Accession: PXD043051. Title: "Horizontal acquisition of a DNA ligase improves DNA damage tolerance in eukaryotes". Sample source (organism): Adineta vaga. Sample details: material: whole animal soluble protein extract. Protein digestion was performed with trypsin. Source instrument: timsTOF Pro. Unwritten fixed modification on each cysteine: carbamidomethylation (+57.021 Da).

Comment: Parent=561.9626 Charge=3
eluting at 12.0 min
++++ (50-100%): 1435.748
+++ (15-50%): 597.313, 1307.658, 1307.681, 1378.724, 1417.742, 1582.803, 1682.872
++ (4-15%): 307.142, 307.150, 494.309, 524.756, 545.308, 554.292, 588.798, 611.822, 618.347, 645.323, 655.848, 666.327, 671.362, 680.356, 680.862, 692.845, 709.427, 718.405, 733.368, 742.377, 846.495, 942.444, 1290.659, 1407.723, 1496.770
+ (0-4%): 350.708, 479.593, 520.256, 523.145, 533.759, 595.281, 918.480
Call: TFGALSCTHSKPIHK (confident, 99%)
Elemental formula: C74H118N22O21S
Calculated monoisotopic mass: 1682.8563 Da
Share of listed intensity explained: 54%
Bonds covered: 8 of 14
Neutral mass: 1682.866 Da
Ions assigned: 494.309 = y4, 554.292 = y9^2+, 588.798 = y10-H2O^2+, 680.862 = y12-H2O^2+, 709.427 = y6, 846.495 = y7, 1290.659 = y11-NH3, 1307.681 = y11, 1378.724 = y12, 1417.742 = y13-H2O, 1435.748 = y13, 1582.803 = y14